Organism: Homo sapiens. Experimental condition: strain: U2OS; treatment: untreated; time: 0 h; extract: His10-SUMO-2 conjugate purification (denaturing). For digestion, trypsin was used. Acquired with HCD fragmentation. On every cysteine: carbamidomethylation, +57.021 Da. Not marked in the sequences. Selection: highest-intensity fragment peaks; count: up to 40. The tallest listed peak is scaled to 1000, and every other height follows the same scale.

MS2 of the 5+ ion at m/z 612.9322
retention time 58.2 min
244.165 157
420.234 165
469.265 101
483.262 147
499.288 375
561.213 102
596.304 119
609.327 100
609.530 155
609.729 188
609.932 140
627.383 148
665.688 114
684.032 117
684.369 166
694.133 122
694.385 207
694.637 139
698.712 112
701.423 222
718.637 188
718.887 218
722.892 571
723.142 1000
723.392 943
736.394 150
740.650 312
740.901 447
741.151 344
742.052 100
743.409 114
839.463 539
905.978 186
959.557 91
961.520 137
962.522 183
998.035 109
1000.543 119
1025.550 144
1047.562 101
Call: TADSLRVLSGHLMQTRDLVQPDKPASPK [0.90]
PTMs: none; Chemical formula: C131H222N40O42S; Calculated monoisotopic mass: 3059.6186 Da; Precursor error: +2.0 ppm; Share of listed intensity explained: 34%; Species: Homo sapiens; Neutral mass: 3059.625 Da; Stretches of unproven order: T1-V7, L8-G10, M13-L18, P21-D22, P24-S26, P27-K28
Annotated peaks: 839.463 y8, 499.288 y5, 609.729 prec-NH3(5+) 13C, 905.978 y16(2+), 962.522 y17(2+), 420.234 y8(2+), 244.165 y2, 609.530 prec-NH3(5+), 627.383 y6, 609.932 prec-NH3(5+) 13C2, 596.304 internal-PDKPAS, 1000.543 b10, 743.409 b7, 665.688 b18(3+), 698.712 b19(3+), 998.035 b18(2+), 1047.562 b19(2+), 609.327 prec-H2O(5+)